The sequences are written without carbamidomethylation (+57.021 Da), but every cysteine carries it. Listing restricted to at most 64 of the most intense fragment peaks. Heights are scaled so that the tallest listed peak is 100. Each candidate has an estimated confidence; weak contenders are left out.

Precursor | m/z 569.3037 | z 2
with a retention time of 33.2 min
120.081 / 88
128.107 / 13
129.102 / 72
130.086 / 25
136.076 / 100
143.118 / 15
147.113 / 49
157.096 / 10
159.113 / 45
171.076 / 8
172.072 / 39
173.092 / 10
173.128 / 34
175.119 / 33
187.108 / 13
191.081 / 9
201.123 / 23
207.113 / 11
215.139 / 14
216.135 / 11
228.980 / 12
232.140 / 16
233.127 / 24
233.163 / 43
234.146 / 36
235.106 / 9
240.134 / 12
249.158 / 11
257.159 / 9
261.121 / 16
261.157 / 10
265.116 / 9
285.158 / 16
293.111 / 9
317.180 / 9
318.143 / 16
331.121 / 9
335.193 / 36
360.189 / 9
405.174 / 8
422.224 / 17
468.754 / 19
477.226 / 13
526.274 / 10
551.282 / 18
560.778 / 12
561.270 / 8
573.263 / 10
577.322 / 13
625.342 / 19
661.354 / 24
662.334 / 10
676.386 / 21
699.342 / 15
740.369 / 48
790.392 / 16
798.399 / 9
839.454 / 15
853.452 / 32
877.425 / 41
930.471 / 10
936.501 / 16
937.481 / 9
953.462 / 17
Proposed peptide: GNIIDVVHDR
Probability correct: 0.99
Alternative assignments: n/a
Mods: none; Formula: C48H80N16O16; Calculated mass: 1136.5938 Da; Precursor error: -0.9 ppm; Backbone bonds with an ion: 6 of 9; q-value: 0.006; Neutral mass: 1136.593 Da; Order not shown by the fragments: G1-N2, V7-D9
Peak annotations: b2 = 172.072, y1 = 175.119, a3 = 257.159, b3 = 285.158, y4 = 526.274, y5 = 625.342, y6 = 740.369, y7 = 853.452

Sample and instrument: The digestion used trypsin. MS instrument: Orbitrap Exploris 480 | fragmentation: HCD.